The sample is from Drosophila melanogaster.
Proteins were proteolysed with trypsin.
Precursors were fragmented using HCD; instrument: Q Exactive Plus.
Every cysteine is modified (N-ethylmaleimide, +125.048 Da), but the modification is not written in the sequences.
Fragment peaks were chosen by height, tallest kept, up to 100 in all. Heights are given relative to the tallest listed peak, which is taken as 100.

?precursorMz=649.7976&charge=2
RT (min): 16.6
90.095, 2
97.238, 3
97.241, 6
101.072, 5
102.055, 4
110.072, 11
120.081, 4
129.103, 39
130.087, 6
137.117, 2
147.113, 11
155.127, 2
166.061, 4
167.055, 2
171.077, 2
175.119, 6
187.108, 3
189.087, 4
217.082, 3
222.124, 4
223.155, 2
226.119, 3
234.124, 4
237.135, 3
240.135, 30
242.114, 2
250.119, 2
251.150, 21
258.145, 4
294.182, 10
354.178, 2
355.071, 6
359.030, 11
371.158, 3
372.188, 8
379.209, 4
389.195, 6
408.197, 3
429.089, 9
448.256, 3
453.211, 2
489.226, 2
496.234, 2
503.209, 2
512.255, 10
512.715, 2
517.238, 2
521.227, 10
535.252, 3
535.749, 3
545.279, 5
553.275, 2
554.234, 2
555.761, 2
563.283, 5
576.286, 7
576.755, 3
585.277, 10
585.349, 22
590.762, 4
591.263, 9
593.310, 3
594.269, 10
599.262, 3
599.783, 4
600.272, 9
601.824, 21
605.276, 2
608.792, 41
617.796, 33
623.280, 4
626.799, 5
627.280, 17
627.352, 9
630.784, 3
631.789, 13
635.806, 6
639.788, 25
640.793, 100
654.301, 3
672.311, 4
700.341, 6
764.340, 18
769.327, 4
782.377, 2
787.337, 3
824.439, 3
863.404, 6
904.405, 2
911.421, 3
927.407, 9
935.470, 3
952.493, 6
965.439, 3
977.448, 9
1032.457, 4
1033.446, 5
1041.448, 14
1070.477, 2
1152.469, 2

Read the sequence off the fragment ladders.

The precursor's neutral mass is 1297.581 Da, given m/z 649.7976 and charge 2+.

y ladder from the C-terminus, baseline water + proton = 19.018:
y1 147.113: +128.095 = K
y2 294.182: +147.069 = F
y4 512.255: +218.073 = a gap that fits A + M(+15.99), or M + S (order open)
y5 627.280: +115.025 = D
y6 764.340: +137.060 = H
y7 927.407: +163.067 = Y
y8 1041.448: +114.041 = N
Last y ion to whole peptide (MH+): 257.14 = a gap that fits E + K, or R + T (order open)

b ions read from the N-terminal end; the starting point is a proton (1.007):
b2 258.145: +257.138 = a gap that fits E + K, or R + T (order open)
b3 372.188: +114.043 = N
b4 535.252: +163.064 = Y
b5 672.311: +137.059 = H
b6 787.337: +115.026 = D
b ion 1152.469: +365.132 = a gap that fits C(+125.05) + H (order open)
Delta mass, final b ion to full peptide (MH+ minus water): 128.11 = K

Reading, N- to C-terminus: [gap 257.138]NYHD[gap 218.073]FK (unresolved stretches are given as masses).

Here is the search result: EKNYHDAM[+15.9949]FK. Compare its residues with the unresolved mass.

257.138 Da is EK, whose residues add up to 257.138.
218.073 Da is AM[+15.9949], whose residues add up to 218.073.
Its calculated mass is 1297.576 Da, and the precursor gives 1297.581.

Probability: 0.99
Annotated peaks:
| m/z | ion |
|---|---|
| 102.055 | a1 |
| 110.072 | immonium H |
| 120.081 | immonium F |
| 129.103 | y1-H2O |
| 130.087 | y1-NH3 |
| 147.113 | y1 |
| 240.135 | b2-H2O |
| 258.145 | b2 |
| 294.182 | y2 |
| 354.178 | b3-H2O |
| 372.188 | b3 |
| 448.256 | y4-CH4SO |
| 489.226 | y8-CH4SO(2+) |
| 503.209 | b8(2+) |
| 512.255 | y4 |
| 512.715 | y8-NH3(2+) |
| 517.238 | b4-H2O |
| 521.227 | y8(2+) |
| 535.252 | b4 |
| 553.275 | y9-CH4SO(2+) |
| 563.283 | y5-CH4SO |
| 585.277 | y9(2+) |
| 617.796 | precursor-CH4SO(2+) |
| 627.280 | y5 |
| 640.793 | precursor-H2O(2+) |
| 654.301 | b5-H2O |
| 672.311 | b5 |
| 700.341 | y6-CH4SO |
| 764.340 | y6 |
| 769.327 | b6-H2O |
| 787.337 | b6 |
| 863.404 | y7-CH4SO |
| 927.407 | y7 |
| 977.448 | y8-CH4SO |
| 1041.448 | y8 |
| 1152.469 | b9 |